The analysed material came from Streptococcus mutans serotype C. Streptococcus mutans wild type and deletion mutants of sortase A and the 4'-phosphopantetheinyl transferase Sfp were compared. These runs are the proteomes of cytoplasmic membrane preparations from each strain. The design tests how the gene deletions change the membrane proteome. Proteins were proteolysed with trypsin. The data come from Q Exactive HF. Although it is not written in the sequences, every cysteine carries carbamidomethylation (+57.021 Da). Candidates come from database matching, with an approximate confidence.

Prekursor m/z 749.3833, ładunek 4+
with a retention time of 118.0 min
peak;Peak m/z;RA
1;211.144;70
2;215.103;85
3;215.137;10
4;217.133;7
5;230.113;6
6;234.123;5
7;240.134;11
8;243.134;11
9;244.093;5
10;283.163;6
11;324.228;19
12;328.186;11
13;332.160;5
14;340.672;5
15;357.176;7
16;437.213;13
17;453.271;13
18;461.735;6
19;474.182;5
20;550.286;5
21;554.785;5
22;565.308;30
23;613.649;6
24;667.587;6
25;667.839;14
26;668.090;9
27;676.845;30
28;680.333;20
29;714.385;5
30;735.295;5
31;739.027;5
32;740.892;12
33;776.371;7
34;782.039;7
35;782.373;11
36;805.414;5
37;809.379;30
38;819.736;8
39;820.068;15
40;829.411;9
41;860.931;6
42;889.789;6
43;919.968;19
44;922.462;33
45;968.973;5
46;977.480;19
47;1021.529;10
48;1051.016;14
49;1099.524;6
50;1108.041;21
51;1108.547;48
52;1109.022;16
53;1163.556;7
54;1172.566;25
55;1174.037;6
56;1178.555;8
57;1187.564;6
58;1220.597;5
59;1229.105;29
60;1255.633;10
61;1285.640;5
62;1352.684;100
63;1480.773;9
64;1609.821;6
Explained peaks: 437.213 y3 +FDR | 565.308 y4 +K | 680.333 y5 +D | 340.672 y5^2 | 809.379 y6 +E | 922.462 y7 +L | 461.735 y7^2 | 1021.529 y8 +V | 554.785 y9^2 +S | 1255.633 y10 +F | 1352.684 y11 +P | 676.845 y11^2 | 1480.773 y12 +K | 740.892 y12^2 | 1609.821 y13 +E | 805.414 y13^2 | 919.968 y15^2 +TQ | 613.649 y15^3 | 977.480 y16^2 +D | 1051.016 y17^2 +F | 1108.041 y18^2 +N | 739.027 y18^3 | 1172.566 y19^2 +E | 782.039 y19^3 | 1229.105 y20^2 +I | 819.736 y20^3 | 1285.640 y21^2 +I | 889.789 y22^3 +P | 667.587 y22^4 | 215.103 b2 +DV | 328.186 b3 +L | 332.160 y5-NH3^2 | 667.839 y11-H2O^2 | 860.931 y14-NH3^2 | 968.973 y16-NH3^2 | 1099.524 y18-NH3^2 | 1163.556 y19-H2O^2 | 1220.597 y20-NH3^2 | 211.144 internal-LP | 215.137 internal-IE-CO | 230.113 internal-TQ | 243.134 internal-IE | 244.093 internal-EN | 324.228 internal-LPI | 357.176 internal-IEN | 453.271 internal-PIIE | 474.182 internal-DTQE | 714.385 internal-PIIENF | 782.373 y19^3 13C | 820.068 y20^3 13C | 1108.547 y18^2 13C
Likeliest peptide: DVLPIIENFDTQEKPFSVLEDKFDR (very strong)
PTMs: none | Monoisotopic mass: 2993.5022 Da | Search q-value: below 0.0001 | Protein match: Septation ring formation regulator EzrA (ezrA, Q8DTQ3) | Protein's organism: Streptococcus mutans